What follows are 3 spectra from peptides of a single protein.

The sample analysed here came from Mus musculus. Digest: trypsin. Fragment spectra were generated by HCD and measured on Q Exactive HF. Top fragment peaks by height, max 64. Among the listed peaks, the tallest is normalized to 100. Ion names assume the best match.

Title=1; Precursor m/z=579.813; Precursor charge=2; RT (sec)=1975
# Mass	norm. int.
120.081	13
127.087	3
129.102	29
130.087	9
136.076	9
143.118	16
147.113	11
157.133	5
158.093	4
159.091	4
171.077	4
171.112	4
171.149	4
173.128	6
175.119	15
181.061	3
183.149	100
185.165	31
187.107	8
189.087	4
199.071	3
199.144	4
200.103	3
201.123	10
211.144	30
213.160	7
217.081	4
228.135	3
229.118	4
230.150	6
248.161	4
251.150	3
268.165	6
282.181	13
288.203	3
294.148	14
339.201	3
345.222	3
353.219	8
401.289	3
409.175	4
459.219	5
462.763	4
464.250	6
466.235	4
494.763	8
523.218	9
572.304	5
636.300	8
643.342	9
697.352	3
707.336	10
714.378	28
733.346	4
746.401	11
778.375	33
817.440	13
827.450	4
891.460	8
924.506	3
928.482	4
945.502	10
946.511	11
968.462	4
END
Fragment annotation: 147.113 y1 +K, 294.148 y2 +M[Oxidation], 409.175 y3 +D, 523.218 y4 +N, 636.300 y5 +I, 707.336 y6 +A, 778.375 y7 +A, 891.460 y8 +I, 494.763 y9++ +P, 171.112 b2 +GL, 268.165 b3 +P, 129.102 y1-H2O, 130.087 y1-NH3, 230.150 y2-CH4SO, 459.219 y4-CH4SO, 572.304 y5-CH4SO, 643.342 y6-CH4SO, 714.378 y7-CH4SO, 462.763 y9-CH4SO++, 143.118 a2, 282.181 int. PIA, 353.219 int. PIAA
Candidate: GLPIAAINDM[Oxidation]K, probability 0.99

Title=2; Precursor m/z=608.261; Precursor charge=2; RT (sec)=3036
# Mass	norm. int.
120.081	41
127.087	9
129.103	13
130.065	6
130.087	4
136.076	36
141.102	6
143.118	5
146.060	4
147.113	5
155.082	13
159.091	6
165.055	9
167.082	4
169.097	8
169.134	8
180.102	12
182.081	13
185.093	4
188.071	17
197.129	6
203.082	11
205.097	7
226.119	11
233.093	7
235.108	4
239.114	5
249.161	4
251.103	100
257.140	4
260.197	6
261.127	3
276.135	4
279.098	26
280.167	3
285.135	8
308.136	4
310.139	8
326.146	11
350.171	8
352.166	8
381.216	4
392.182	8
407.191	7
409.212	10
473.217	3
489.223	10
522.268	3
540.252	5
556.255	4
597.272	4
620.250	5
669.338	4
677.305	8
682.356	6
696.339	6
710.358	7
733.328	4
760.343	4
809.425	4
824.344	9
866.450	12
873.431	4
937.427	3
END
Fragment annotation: 205.097 y1 +W, 352.166 y2 +F, 489.223 y3 +H, 677.305 y5 +ST, 824.344 y6 +M[Oxidation], 937.427 y7 +L, 279.098 b2 +DY, 392.182 b3 +L, 760.343 y6-CH4SO, 873.431 y7-CH4SO, 251.103 a2, 239.114 int. TH, 257.140 int. HF-CO, 261.127 int. LM[Oxidation], 285.135 int. HF, 308.136 int. STH-H2O, 326.146 int. STH, 473.217 int. STHF, 120.081 imm(F), 136.076 imm(Y), 159.091 imm(W)
Candidate: DYLM[Oxidation]STHFW, probability 0.99

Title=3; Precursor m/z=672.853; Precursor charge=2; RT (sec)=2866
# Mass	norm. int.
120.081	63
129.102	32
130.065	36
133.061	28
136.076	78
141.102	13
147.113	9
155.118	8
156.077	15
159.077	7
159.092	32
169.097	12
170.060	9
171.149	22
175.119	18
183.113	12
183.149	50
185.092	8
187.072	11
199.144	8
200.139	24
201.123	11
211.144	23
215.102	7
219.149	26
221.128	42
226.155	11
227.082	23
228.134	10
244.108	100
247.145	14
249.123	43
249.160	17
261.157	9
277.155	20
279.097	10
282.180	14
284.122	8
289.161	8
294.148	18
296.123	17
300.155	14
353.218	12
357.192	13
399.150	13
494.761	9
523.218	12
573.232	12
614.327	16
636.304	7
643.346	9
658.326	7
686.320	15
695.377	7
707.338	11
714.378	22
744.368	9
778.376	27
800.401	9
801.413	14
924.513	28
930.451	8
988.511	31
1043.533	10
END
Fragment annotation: 147.113 y1 +K, 294.148 y2 +M[Oxidation], 523.218 y4 +ND, 636.304 y5 +I, 707.338 y6 +A, 778.376 y7 +A, 988.511 y9 +PI, 494.761 y9++, 244.108 b2 +WG, 357.192 b3 +L, 129.102 y1-H2O, 714.378 y7-CH4SO, 924.513 y9-CH4SO, 282.180 int. PIA, 353.218 int. PIAA, 159.092 imm(W)
Candidate: WGLPIAAINDM[Oxidation]K, probability 0.99

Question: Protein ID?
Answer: Mitochondrial pyruvate carrier 1 (Mpc1, P63030).

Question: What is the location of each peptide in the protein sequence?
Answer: DYLMSTHFW (20-28), WGLPIAAINDMK (34-45), GLPIAAINDMK (35-45).

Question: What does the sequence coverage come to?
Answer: They account for 21 of the protein's 109 residues (19%).